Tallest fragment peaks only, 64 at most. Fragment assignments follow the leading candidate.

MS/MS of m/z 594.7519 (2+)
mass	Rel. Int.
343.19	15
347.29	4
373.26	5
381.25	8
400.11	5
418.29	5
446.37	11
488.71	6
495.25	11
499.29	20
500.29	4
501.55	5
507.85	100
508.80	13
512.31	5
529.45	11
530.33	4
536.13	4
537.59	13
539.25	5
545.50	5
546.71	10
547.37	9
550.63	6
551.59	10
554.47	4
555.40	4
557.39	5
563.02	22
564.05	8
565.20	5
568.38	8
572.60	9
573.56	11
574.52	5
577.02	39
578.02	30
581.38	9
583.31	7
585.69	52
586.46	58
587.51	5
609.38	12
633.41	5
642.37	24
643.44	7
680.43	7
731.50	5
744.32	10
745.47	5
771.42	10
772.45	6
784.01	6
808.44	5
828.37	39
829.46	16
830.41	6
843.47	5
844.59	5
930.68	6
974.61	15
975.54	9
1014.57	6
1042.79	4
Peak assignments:
381.25 → y3
495.25 → y4
642.37 → y5
771.42 → y6
828.37 → y7
507.85 → y8 2+
551.59 → y9 2+
418.29 → b4
547.37 → b5
808.44 → b7
343.19 → b3-H2O
400.11 → b4-H2O
585.69 → precursor-H2O 2+
643.44 → y5 isotope
772.45 → y6 isotope
829.46 → y7 isotope
Sequences that fit:
#1 SSWGEFNSM[Oxidation]K | near certain
Elemental formula: C51H73N13O18S | Theoretical neutral mass: 1187.4917 Da | Precursor error: -2.1 ppm | Bond coverage: 7 of 9 | Observed mass: 1187.489 Da | Residues the ladder does not order: S8-K10

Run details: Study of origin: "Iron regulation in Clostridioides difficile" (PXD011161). Organism: Clostridioides difficile 050-P50-2011. Sample conditions: material: cells (cytoplasmic proteome); genotype: wild type; treatment: low iron; dose: 0.2 µM iron; time: exponential growth phase; medium: Clostridium difficile minimal medium (CDMM). Digested with trypsin. Spectra from LTQ Orbitrap Elite, fragmentation method CID. Expect fragment mass errors of up to 0.5 m/z.